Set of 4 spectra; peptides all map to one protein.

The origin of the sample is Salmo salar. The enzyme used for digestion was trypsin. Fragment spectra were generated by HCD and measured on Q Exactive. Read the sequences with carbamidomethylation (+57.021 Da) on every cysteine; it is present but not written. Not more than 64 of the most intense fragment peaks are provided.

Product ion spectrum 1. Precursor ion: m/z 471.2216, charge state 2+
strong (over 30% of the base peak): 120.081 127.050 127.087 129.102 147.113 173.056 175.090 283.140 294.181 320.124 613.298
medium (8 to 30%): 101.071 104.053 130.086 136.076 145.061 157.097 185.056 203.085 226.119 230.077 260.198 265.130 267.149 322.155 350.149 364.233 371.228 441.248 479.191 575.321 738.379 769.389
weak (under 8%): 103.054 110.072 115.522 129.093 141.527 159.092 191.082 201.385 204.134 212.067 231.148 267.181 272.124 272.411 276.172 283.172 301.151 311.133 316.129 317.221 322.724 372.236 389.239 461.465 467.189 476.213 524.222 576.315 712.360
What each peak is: 147.113 y1 +K | 294.181 y2 +F | 441.248 y3 +F | 613.298 y5 +GD | 712.360 y6 +V | 769.389 y7 +G | 173.056 b2 +GD | 230.077 b3 +G | 129.102 y1-18 | 130.086 y1-17 | 276.172 y2-18 | 212.067 b3-18 | 311.133 b4-18 | 145.061 a2 | 272.124 int. DGV | 320.124 int. GDF | 467.189 int. GDFF | 120.081 imm F
Candidates:
  GDGVGDFFK: 99%

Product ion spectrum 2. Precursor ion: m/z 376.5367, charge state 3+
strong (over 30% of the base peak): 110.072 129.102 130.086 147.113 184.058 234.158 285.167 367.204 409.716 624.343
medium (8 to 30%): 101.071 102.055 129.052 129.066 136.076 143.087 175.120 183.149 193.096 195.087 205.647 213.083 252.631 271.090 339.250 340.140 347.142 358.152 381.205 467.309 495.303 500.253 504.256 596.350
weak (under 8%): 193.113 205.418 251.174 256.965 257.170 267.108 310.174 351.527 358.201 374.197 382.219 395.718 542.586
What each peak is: 147.113 y1 +K | 310.174 y2 +Y | 504.256 y4 +HG | 252.631 y4(2+) | 129.066 b2 +GA | 285.167 b3 +R | 143.087 b3(2+) | 382.219 b4 +P | 495.303 b5 +I | 624.343 b6 +E | 381.205 b7(2+) +H | 409.716 b8(2+) +G | 129.102 y1-18 | 130.086 y1-17 | 101.071 a2 | 257.170 a3 | 467.309 a5 | 596.350 a6 | 195.087 int. HG | 267.108 int. EH | 358.152 int. HGY | 102.055 imm E | 110.072 imm H | 136.076 imm Y
Candidates:
  GARPIEHGYK: 99%

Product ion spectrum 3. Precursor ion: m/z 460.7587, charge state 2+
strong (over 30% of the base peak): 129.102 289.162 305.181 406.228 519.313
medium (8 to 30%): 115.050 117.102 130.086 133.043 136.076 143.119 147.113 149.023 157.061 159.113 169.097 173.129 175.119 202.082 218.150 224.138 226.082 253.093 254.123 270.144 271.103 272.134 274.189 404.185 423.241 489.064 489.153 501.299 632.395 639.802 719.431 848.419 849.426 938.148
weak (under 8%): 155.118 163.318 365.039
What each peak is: 147.113 y1 +K | 218.150 y2 +A | 305.181 y3 +S | 406.228 y4 +T | 519.313 y5 +L | 632.395 y6 +I | 719.431 y7 +S | 115.050 b2 +GG | 202.082 b3 +S | 129.102 y1-18 | 130.086 y1-17 | 501.299 y5-18 | 423.241 y9-18(2+) | 271.103 b4-18
Candidates:
  GGSSILTSAK: 90%

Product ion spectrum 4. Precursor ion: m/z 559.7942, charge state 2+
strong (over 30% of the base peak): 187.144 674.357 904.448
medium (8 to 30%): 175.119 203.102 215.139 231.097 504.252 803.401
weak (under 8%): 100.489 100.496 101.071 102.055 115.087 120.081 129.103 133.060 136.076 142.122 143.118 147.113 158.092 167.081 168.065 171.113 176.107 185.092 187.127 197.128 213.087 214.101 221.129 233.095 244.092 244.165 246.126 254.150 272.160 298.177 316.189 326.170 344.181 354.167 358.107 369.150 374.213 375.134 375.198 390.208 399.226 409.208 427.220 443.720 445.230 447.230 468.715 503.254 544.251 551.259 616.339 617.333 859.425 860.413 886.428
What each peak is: 175.119 y1 +R | 390.208 y4 +GGT | 447.230 y5 +G | 504.252 y6 +G | 674.357 y8 +LG | 803.401 y9 +E | 904.448 y10 +T | 215.139 b2 +TI | 316.189 b3 +T | 445.230 b4 +E | 158.092 y1-17 | 544.251 y7-17 | 443.720 y10-18(2+) | 197.128 b2-18 | 298.177 b3-18 | 427.220 b4-18 | 187.144 a2 | 143.118 int. LG-28 | 171.113 int. LG | 203.102 int. TE-28 | 213.087 int. TE-18 | 231.097 int. TE | 326.170 int. ITE-18 | 344.181 int. ITE | 102.055 imm E
Candidates:
  TITELGGGGGTR: 99%

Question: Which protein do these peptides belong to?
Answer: Fibrinogen alpha chain isoform X1 (fga, A0A1S3SBW9).

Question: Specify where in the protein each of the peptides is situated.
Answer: GARPIEHGYK (30-39), TITELGGGGGTR (305-316), GDGVGDFFK (317-325), GGSSILTSAK (432-441).

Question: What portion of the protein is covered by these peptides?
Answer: 6% (41 of 740 residues).